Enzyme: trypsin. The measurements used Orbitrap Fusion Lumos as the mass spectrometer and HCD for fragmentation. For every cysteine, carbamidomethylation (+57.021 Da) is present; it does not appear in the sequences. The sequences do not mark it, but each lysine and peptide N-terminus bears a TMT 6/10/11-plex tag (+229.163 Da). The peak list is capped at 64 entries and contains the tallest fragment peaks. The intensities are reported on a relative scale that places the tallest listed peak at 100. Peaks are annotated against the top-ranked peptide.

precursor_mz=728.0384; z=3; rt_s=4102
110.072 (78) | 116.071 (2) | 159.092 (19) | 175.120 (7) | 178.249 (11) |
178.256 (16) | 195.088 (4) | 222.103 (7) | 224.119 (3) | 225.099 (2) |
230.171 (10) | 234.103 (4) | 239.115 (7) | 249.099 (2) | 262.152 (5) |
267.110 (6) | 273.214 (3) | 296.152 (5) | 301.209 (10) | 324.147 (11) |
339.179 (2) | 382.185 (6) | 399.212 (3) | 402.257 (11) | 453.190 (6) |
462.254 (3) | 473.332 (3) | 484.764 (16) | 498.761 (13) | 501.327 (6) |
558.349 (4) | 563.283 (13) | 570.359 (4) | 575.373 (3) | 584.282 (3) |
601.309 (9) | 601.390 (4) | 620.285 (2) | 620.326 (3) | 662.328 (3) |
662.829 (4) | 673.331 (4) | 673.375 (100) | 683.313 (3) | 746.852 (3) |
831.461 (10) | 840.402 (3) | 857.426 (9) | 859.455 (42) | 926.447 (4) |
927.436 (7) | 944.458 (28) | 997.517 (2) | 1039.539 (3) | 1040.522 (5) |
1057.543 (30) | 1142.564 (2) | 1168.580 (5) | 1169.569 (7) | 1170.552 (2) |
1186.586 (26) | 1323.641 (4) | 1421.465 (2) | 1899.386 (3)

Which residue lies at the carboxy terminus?
That is arginine (R).

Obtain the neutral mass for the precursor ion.
2181.093 Da, found by subtracting 1.00728 from the m/z and multiplying the difference by 3.

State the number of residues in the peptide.
The peptide has 17 residues.

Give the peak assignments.
175.12  y1
262.15  y2
399.21  y3
601.31  y5
857.43  y7
944.46  y8
1057.54  y9
1186.59  y10
1323.64  y11
662.33  y11²⁺
301.21  b1
402.26  b2
501.33  b3
558.35  b4
673.38  b5
859.46  b6
498.76  b7²⁺
563.28  b8²⁺
382.19  y3-NH3
584.28  y5-NH3
840.40  y7-NH3
926.45  y8-H2O
927.44  y8-NH3
1039.54  y9-H2O
1040.52  y9-NH3
1168.58  y10-H2O
1169.57  y10-NH3
746.85  y12-NH3²⁺
273.21  a1
473.33  a3
831.46  a6
225.10  internal HS
239.12  internal TH
249.10  internal HE-H2O
267.11  internal HE
296.15  internal WH-CO
324.15  internal WH
453.19  internal WHE
110.07  immonium H
159.09  immonium W
230.17  tag ion
662.83  y11²⁺ iso1

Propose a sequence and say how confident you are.
1. ATVGDWHELSQQTTHSR | 99%

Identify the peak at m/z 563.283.
m/z 563.283 represents b8²⁺, namely the first 8 residues (ATVGDWHE), charge 2+.

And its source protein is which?
Putative signal transduction protein with CBS and DRTGG domains (Dhaf_2409, B8FTK3), residues 207 to 223.

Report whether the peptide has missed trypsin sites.
None.

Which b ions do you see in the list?
b1, b2, b3, b4, b5, b6, b7 and b8.